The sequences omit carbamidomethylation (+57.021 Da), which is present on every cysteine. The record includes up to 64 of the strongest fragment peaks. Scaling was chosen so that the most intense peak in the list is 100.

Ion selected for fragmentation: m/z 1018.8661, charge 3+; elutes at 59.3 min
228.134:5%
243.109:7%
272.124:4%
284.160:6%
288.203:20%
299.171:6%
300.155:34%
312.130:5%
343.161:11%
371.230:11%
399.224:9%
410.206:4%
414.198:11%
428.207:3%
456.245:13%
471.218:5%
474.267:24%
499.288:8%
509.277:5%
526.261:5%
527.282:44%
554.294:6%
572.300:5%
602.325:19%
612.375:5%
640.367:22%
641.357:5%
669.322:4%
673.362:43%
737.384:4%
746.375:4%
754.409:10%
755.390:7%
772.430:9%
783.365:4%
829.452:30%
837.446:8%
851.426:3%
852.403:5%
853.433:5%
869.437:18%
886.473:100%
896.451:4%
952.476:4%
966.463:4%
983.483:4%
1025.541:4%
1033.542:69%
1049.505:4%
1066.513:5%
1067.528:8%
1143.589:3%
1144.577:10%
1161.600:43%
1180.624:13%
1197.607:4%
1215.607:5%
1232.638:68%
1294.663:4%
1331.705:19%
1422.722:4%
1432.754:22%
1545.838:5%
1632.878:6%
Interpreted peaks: 288.203 is y2, 474.267 is y4, 602.325 is y5, 673.362 is y6, 772.430 is y7, 829.452 is y8, 886.473 is y9, 1033.542 is y10, 1161.600 is y11, 1232.638 is y12, 1331.705 is y13, 1432.754 is y14, 1545.838 is y15, 1632.878 is y16, 300.155 is b3, 399.224 is b4, 456.245 is b5, 527.282 is b6, 640.367 is b7, 754.409 is b8, 869.437 is b9, 1067.528 is b11, 1180.624 is b12, 1294.663 is b13, 1422.722 is b14, 1143.589 is y11-H2O, 1144.577 is y11-NH3, 572.300 is y11-H2O(2+), 1215.607 is y12-NH3, 509.277 is b6-H2O, 737.384 is b8-NH3, 851.426 is b9-H2O, 852.403 is b9-NH3, 371.230 is a4, 499.288 is a6, 612.375 is a7, 228.134 is int IN, 243.109 is int NQ, 272.124 is int DVG, 299.171 is int AIN, 343.161 is int IND, 414.198 is int AIND, 554.294 is int PTLNQ
Candidate peptides:
1) ALDVGAINDPTLNQSLTVAQFGGVAQGELR, confident
Formula: C132H216N38O45
Theoretical neutral mass: 3053.5782 Da
Precursor error: -0.6 ppm
Share of listed intensity explained: 89%
Bonds covered: 24 of 29
From protein: TIGR04551 family protein (MXAN_5931, Q1CZV5)
Organism: Myxococcus xanthus
Precursor neutral mass: 3053.576 Da
Stretches of unproven order: A1-D3, P10-T11, G27-E28, L29-R30

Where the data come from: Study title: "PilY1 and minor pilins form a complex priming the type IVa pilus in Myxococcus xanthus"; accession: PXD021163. Species sampled: Myxococcus xanthus DK 1622. Sample details: strain: DK1622 derivative. For digestion, trypsin was used. MS/MS acquired on Q Exactive.